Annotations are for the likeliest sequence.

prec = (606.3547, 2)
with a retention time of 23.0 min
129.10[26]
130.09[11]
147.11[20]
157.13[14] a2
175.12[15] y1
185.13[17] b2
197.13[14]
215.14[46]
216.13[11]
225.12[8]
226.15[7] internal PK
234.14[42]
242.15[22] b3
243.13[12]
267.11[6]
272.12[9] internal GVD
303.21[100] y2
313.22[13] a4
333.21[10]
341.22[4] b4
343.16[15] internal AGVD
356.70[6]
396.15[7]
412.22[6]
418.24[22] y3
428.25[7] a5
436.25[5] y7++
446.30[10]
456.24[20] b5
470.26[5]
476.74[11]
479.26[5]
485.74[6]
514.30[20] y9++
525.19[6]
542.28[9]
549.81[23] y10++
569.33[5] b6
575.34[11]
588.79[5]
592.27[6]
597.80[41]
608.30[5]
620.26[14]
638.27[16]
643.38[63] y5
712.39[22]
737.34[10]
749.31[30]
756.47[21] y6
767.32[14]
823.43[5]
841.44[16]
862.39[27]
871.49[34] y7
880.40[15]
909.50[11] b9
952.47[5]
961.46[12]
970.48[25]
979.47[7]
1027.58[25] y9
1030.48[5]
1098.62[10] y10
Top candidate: IAGVDIPKN(+0.98)KR
Reliability: 0.99
Mods: deamidation on N9
Formula: C53H94N16O16
Intensity explained: 46%
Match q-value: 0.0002
Species: Flavobacterium johnsoniae
Order taken from the database: P7-K8

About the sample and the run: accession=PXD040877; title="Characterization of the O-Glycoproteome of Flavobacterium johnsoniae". The origin of the sample is Flavobacterium johnsoniae UW101. Recorded for this sample: strain: UW101; material: soluble fraction; extract: SDS-PAGE gel bands, trypsin digest. Digestion: trypsin. Data acquired on Orbitrap Fusion Lumos.